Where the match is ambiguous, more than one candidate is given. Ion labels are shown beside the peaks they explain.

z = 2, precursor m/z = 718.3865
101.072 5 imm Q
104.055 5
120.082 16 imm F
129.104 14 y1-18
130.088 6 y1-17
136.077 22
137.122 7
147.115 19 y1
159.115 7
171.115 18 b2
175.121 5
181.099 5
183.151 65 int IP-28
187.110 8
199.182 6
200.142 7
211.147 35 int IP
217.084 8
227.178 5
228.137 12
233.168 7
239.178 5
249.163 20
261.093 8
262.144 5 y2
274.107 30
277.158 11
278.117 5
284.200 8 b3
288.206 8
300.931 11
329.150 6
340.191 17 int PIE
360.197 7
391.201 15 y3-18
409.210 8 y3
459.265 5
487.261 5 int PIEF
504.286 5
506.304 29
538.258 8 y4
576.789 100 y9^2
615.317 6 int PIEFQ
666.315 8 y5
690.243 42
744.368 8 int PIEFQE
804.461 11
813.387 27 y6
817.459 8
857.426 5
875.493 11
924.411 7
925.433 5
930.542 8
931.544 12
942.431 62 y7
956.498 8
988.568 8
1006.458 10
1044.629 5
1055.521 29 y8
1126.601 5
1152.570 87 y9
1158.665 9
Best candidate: LGIPIEFQEFDK
Confidence: 99%
Monoisotopic mass: 1434.7395 Da; Precursor mass error: +13.2 ppm; Explained intensity: 58%; Bonds covered: 10 of 11; Taxon: Leuconostoc gasicomitatum; Precursor neutral mass: 1434.758 Da; Residues the ladder does not order: L1-G2

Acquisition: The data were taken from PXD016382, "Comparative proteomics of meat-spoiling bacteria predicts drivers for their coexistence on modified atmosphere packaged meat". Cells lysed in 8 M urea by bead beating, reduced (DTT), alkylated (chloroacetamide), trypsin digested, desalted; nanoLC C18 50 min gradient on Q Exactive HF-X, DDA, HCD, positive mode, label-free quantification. Experimental condition: material: bacterial cells; medium: meat simulation medium; time: exponential growth phase. Enzyme: trypsin. Fragment spectra were generated by HCD and measured on Q Exactive HF-X.